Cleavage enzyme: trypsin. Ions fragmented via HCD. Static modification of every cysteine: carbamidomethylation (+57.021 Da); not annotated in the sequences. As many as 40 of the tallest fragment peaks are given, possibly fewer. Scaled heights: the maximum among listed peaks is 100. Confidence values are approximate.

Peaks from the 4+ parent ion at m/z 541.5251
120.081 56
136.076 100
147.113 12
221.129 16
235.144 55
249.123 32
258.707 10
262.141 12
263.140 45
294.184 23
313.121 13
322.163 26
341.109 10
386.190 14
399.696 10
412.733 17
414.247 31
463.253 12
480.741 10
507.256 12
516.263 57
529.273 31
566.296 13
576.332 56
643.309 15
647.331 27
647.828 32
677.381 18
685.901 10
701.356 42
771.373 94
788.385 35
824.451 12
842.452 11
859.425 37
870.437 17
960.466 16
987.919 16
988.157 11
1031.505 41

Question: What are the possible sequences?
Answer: SRAVDNQVYVATASPARDDK, secure

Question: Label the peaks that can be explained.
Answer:
Y immonium: 136.076
b7: 771.373
y10^2: 516.263
int(VY-28): 235.144
int(VY): 263.140
y6: 701.356
y10: 1031.505
y8: 859.425
y7: 788.385
y12^2 M+1: 647.828
b5: 529.273
b4: 414.247
y12^2: 647.331
b6^2: 322.163
b8: 870.437
y9: 960.466
b6: 643.309
b7^2: 386.190
y2: 262.141
y10-18^2: 507.256
y1: 147.113
a8: 842.452
y9^2: 480.741